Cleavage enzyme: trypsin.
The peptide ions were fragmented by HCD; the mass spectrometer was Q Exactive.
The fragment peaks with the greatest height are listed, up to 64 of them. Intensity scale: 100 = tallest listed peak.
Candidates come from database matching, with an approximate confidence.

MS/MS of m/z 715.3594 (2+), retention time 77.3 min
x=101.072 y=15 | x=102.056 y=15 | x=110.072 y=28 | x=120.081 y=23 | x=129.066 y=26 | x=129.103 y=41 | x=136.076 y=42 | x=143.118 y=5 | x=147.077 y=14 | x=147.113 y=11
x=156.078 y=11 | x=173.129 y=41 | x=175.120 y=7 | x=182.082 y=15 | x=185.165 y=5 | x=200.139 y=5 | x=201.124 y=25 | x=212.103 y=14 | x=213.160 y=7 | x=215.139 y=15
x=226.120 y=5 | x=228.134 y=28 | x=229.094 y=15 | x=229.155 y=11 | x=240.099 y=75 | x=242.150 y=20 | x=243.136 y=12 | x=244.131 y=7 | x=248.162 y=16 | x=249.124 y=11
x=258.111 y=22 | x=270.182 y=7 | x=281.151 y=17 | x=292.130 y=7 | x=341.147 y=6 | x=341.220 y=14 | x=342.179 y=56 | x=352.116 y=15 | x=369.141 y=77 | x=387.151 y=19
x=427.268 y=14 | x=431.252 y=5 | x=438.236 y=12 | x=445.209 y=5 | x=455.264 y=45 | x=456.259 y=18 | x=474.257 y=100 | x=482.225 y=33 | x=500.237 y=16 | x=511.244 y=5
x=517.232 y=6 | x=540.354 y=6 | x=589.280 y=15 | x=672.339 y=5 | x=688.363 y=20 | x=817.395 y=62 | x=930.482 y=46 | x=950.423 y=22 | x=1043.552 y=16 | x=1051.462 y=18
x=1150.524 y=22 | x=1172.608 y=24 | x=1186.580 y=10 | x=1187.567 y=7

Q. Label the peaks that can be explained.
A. {"y(1)": 147.113, "y(2)": 248.162, "y(4)": 474.257, "y(5)": 589.280, "y(7)": 817.395, "y(8)": 930.482, "y(10)": 1172.608, "b(2)": 258.111, "b(3)": 387.151, "b(4)": 500.237, "y(1)-18": 129.103, "b(2)-18": 240.099, "b(3)-18": 369.141, "b(4)-18": 482.225, "a(1)": 102.056, "int EL-28": 215.139, "int EL": 243.136, "Q immonium": 101.072}

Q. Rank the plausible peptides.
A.
* EQELIEVDPETK: 99%

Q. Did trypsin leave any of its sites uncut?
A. There are none.

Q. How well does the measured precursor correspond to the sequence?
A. Error in ppm: +4.1 (calculated m/z 715.3565).